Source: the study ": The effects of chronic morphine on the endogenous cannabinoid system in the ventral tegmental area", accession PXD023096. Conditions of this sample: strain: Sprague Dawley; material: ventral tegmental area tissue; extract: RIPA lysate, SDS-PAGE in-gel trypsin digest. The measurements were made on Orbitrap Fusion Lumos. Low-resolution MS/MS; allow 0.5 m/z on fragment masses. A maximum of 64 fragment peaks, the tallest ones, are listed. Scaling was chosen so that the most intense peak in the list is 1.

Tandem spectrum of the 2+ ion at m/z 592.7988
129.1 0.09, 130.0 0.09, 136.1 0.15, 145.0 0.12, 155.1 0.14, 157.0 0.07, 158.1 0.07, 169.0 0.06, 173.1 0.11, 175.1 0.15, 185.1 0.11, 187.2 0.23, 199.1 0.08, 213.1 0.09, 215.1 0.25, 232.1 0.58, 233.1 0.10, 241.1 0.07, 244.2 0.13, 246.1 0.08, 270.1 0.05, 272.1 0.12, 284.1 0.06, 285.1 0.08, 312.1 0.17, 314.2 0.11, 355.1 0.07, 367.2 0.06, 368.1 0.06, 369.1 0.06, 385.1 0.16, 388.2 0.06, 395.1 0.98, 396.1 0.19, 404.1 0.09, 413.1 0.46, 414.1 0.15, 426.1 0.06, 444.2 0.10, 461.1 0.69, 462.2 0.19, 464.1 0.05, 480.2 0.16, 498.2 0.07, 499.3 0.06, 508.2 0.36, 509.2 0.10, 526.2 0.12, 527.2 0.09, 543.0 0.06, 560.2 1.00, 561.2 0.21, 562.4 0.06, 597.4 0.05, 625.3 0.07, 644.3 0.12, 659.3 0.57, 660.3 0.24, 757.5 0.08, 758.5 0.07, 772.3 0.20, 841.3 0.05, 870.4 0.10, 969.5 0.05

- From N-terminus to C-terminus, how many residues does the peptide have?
  Residue count: 12.

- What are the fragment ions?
  - y1-H2O, 157.0
- y1-NH3, 158.1
- y1, 175.1
- a2, 213.1
- y2-NH3, 215.1
- y2, 232.1
- b2, 241.1
- a3, 284.1
- b3, 312.1
- a4, 385.1
- b4-H2O, 395.1
- y4, 404.1
- b4, 413.1
- b4 isotope, 414.1
- y5-NH3, 444.2
- y5, 461.1
- y5 isotope, 462.2
- a5, 498.2
- b5-H2O, 508.2
- b5, 526.2
- y6, 560.2
- y6 isotope, 561.2
- a6, 597.4
- b6, 625.3
- y7, 659.3
- y7 isotope, 660.3
- y8, 772.3

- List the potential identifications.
    [Ammonia-loss]-QEATLVVGGDGR	high, 99%

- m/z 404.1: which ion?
  That peak, m/z 404.1, is y4: the last 4 residues (GDGR), charge 1+.

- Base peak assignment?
  The peak at m/z 560.2 belongs to y6, i.e. the last 6 residues (VGGDGR), charge 1+.